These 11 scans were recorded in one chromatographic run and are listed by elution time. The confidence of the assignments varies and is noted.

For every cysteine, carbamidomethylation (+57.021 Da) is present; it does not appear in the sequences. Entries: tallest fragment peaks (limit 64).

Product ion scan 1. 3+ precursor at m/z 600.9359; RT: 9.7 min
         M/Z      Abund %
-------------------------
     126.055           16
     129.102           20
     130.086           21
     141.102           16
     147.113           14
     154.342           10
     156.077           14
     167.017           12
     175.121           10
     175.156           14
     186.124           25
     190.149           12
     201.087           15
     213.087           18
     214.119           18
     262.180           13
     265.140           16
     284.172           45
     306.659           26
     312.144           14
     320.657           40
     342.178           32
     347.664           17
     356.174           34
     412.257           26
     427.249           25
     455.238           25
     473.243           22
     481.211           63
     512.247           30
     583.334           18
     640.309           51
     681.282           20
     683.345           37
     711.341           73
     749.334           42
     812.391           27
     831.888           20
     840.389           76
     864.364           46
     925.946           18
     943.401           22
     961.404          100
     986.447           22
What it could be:
#1 PREEQAEPDGTDEAEK (good, 90%)
Precursor neutral mass: 1799.786 Da
Peak labels: [(147.113, "y1"), (749.334, "y7"), (864.364, "y8"), (961.404, "y9"), (481.211, "y9^2"), (512.247, "b4"), (640.309, "b5"), (320.657, "b5^2"), (711.341, "b6"), (356.174, "b6^2"), (840.389, "b7"), (129.102, "y1-H2O"), (130.086, "y1-NH3"), (943.401, "y9-H2O"), (312.144, "b5-NH3^2"), (347.664, "b6-NH3^2"), (683.345, "a6"), (812.391, "a7"), (201.087, "int AE"), (213.087, "int PD")]

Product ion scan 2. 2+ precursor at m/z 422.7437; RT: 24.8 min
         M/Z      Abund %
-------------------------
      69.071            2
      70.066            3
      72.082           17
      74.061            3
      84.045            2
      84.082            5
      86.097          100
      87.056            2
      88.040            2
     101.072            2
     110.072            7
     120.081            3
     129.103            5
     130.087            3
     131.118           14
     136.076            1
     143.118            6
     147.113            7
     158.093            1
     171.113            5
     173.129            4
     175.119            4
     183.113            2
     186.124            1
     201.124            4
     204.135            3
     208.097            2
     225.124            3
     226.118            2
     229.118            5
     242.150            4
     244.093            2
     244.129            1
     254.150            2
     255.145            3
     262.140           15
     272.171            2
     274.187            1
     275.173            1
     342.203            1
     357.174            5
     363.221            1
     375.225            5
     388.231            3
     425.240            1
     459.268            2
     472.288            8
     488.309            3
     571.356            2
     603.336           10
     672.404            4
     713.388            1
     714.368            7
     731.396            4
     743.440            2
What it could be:
#1 LQDLIDK (firm, 99%)
Precursor neutral mass: 843.473 Da
Peak labels: [(147.113, "y1"), (262.140, "y2"), (375.225, "y3"), (488.309, "y4"), (603.336, "y5"), (731.396, "y6"), (242.150, "b2"), (357.174, "b3"), (129.103, "y1-H2O"), (130.087, "y1-NH3"), (244.129, "y2-H2O"), (713.388, "y6-H2O"), (714.368, "y6-NH3"), (225.124, "b2-NH3"), (201.124, "int DL-CO"), (229.118, "int DL"), (244.093, "int QD"), (342.203, "int DLI"), (84.045, "imm. Q-NH3"), (84.082, "imm. K-NH3"), (86.097, "imm. L/I"), (88.040, "imm. D"), (101.072, "imm. Q")]

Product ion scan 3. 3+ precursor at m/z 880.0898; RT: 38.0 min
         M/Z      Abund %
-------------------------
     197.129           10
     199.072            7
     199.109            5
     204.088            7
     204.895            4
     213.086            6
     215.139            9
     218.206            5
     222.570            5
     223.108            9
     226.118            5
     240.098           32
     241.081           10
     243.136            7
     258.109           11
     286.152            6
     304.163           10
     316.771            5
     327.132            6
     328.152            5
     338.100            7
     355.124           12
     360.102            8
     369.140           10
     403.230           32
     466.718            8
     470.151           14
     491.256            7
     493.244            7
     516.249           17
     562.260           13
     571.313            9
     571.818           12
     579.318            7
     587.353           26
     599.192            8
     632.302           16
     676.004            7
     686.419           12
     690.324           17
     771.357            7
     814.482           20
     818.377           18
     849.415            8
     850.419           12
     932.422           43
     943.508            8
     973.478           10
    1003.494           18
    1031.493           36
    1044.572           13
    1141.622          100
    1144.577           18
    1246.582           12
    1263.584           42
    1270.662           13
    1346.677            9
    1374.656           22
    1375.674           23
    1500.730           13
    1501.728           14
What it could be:
#1 RFEEQQNVLTEPSTEEQVNTMK with an M+1 precursor (good, 90%)
Precursor neutral mass: 2637.248 Da (M+1 peak)
Peak labels: [(493.244, "y4"), (849.415, "y7"), (1263.584, "y11"), (632.302, "y11^2"), (562.260, "b4"), (690.324, "b5"), (818.377, "b6"), (932.422, "b7"), (466.718, "b7^2"), (1031.493, "b8"), (516.249, "b8^2"), (1144.577, "b9"), (1374.656, "b11"), (1246.582, "y11-NH3"), (771.357, "b13-NH3^2"), (1003.494, "a8"), (1346.677, "a11"), (328.152, "int TEP"), (850.419, "y7 M+1")]

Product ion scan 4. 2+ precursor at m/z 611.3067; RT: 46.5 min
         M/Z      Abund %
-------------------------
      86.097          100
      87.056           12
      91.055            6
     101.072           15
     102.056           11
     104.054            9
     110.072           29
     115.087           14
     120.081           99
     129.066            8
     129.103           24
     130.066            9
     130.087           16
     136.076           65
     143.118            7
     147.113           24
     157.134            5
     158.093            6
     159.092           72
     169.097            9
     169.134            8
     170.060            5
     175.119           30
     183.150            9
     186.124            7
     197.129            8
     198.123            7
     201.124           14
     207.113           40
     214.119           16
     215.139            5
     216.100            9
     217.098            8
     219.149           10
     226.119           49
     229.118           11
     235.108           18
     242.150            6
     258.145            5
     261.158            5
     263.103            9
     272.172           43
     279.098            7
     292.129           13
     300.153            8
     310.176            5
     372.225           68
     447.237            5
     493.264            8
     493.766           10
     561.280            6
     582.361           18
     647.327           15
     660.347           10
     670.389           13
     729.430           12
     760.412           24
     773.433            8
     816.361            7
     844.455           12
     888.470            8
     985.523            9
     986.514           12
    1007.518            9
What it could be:
#1 FDWLVNHYK (good, 95%)
Precursor neutral mass: 1220.599 Da
Peak labels: [(147.113, "y1"), (310.176, "y2"), (447.237, "y3"), (561.280, "y4"), (660.347, "y5"), (773.433, "y6"), (263.103, "b2"), (129.103, "y1-H2O"), (130.087, "y1-NH3"), (235.108, "a2"), (186.124, "int VN-CO"), (214.119, "int VN"), (86.097, "imm. L/I"), (87.056, "imm. N"), (110.072, "imm. H"), (120.081, "imm. F"), (136.076, "imm. Y"), (159.092, "imm. W")]

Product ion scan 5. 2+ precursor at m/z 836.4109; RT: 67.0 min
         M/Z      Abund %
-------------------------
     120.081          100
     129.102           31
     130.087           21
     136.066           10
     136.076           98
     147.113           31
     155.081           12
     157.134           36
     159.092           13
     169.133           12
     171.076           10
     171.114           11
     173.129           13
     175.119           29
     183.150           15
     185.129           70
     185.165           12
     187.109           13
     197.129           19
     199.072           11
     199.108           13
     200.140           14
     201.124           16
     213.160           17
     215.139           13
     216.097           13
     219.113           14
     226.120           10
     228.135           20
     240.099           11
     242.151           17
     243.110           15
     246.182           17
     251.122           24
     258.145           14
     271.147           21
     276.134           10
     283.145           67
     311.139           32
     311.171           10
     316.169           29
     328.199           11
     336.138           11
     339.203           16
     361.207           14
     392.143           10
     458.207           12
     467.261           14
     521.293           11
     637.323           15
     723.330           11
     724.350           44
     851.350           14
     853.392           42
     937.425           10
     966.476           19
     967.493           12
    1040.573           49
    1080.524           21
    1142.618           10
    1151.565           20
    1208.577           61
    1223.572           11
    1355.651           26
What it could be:
#1 LAMFGANIESFEDVK with an M+1 precursor (firm, 99%)
Precursor neutral mass: 1670.807 Da (M+1 peak)
Peak labels: [(147.113, "y1"), (246.182, "y2"), (361.207, "y3"), (637.323, "y5"), (724.350, "y6"), (853.392, "y7"), (966.476, "y8"), (1080.524, "y9"), (1151.565, "y10"), (1208.577, "y11"), (1355.651, "y12"), (185.129, "b2"), (316.169, "b3"), (129.102, "y1-H2O"), (130.087, "y1-NH3"), (157.134, "a2"), (243.110, "int GAN"), (276.134, "int FGA"), (336.138, "int MFG"), (392.143, "int FED"), (120.081, "imm. F")]

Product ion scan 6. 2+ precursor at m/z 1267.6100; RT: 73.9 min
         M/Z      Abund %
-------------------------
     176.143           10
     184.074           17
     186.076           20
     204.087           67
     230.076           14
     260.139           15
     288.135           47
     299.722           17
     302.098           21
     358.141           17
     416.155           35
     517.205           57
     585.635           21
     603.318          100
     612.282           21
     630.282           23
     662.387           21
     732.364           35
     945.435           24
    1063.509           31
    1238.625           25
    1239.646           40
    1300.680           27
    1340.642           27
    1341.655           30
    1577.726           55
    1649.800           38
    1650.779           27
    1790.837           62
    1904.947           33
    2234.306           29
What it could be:
#1 TWNDIIAAASTNDSVLEEPEMVK with an M+1 precursor (good, 90%)
Precursor neutral mass: 2533.205 Da (M+1 peak)
Peak labels: [(603.318, "y5"), (732.364, "y6"), (1577.726, "y14"), (1790.837, "y17"), (288.135, "b2"), (517.205, "b4"), (630.282, "b5"), (612.282, "b5-H2O"), (260.139, "a2"), (230.076, "int ND"), (358.141, "int PEM"), (416.155, "int WND")]

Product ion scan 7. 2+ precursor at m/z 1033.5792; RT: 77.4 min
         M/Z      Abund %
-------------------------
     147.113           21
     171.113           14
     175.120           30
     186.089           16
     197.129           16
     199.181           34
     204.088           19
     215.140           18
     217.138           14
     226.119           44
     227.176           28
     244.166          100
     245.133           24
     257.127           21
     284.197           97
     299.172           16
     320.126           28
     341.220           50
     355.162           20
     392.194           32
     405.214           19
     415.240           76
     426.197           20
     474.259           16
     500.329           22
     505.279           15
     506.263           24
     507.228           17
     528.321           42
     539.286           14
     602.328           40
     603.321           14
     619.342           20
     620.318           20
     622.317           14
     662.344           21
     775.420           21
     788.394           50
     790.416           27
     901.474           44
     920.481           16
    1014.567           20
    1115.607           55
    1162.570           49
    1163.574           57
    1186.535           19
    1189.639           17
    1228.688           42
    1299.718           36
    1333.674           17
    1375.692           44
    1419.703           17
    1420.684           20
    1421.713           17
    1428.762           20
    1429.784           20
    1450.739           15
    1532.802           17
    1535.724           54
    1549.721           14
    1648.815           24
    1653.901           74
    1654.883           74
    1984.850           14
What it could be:
#1 LINAPQEALTILADQGLER with an M+1 precursor (good, 90%)
Precursor neutral mass: 2065.144 Da (M+1 peak)
Peak labels: [(175.120, "y1"), (474.259, "y4"), (602.328, "y5"), (788.394, "y7"), (901.474, "y8"), (1014.567, "y9"), (1115.607, "y10"), (1228.688, "y11"), (1299.718, "y12"), (1428.762, "y13"), (1653.901, "y15"), (227.176, "b2"), (341.220, "b3"), (199.181, "a2"), (299.172, "int INA"), (355.162, "int PQE"), (426.197, "int APQE"), (539.286, "int PQEAL")]

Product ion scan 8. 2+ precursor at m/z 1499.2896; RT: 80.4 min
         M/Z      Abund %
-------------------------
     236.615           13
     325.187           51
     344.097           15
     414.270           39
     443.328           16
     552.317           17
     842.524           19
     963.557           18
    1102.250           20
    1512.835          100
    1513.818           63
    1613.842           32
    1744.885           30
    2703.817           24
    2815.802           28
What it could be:
#1 TVSVPVQLNENAMTPSDEELTTLLGPLK with an M+1 precursor (tentative, 55%)
#2 something unlisted (tentative, 45%)
Precursor neutral mass: 2996.565 Da (M+1 peak)
Peak labels: [(414.270, "y4"), (842.524, "y8"), (1613.842, "y15"), (1744.885, "y16")]

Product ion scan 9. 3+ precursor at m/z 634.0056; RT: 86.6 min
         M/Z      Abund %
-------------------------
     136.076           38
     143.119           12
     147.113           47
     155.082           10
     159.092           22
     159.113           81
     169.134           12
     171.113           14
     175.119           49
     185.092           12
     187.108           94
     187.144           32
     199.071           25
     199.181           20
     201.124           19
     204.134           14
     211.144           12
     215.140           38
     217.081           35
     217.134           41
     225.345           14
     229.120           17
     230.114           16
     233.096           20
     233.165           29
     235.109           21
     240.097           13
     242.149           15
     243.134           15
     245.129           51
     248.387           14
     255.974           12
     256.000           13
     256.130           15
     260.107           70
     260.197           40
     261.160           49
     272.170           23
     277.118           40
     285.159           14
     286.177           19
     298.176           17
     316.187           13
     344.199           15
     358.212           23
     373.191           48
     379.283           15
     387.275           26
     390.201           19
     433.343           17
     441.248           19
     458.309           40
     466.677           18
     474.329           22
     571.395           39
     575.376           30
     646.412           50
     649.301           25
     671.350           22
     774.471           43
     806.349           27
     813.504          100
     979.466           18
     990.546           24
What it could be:
#1 MQLFEIFSEQATTLIK with an M+1 precursor (firm, 99%)
Precursor neutral mass: 1898.995 Da (M+1 peak)
Peak labels: [(147.113, "y1"), (260.197, "y2"), (187.144, "y3^2"), (474.329, "y4"), (575.376, "y5"), (646.412, "y6"), (774.471, "y7"), (990.546, "y9"), (260.107, "b2"), (373.191, "b3"), (649.301, "b5"), (979.466, "b8-NH3"), (298.176, "int TTL-H2O"), (316.187, "int TTL"), (390.201, "int LFE")]

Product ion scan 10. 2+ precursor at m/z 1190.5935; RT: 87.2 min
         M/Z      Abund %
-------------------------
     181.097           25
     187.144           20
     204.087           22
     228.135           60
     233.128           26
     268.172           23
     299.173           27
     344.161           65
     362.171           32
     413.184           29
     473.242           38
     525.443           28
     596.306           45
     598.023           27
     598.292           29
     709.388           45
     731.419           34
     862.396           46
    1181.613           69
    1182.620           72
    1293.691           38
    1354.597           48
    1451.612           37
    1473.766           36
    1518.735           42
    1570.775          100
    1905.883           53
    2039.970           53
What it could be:
#1 YPTIGYNPYEPFLDIFSSQK with an M+1 precursor (tentative, 45%)
#2 YPTIGYN[Deamidated]PYEPFLDIFSSQK (tentative, 40%)
Either deamidation, or the instrument picked a heavier isotope.
Precursor neutral mass: 2379.172 Da (M+1 peak)
Peak labels, taking the likeliest candidate: [(596.306, "y5"), (709.388, "y6"), (1181.613, "y10"), (1570.775, "y13"), (362.171, "b3"), (344.161, "b3-H2O"), (233.128, "a2"), (473.242, "int PFLD"), (1182.620, "y10 M+1")]

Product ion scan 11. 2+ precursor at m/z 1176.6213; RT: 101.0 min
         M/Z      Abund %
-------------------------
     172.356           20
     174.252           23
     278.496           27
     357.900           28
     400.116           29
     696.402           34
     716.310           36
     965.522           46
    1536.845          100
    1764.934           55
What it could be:
#1 GESVDVDLPFTLLSFDQLLSR with an M+1 precursor (tentative, 60%)
#2 something unlisted (tentative, 40%)
Precursor neutral mass: 2351.228 Da (M+1 peak)
Peak labels: [(965.522, "y8"), (1536.845, "y13"), (1764.934, "y15")]

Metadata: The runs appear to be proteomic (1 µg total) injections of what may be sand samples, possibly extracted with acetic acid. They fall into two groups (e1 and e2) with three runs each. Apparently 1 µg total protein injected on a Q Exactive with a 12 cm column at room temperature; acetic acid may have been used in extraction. Digest: trypsin. Fragmentation by HCD.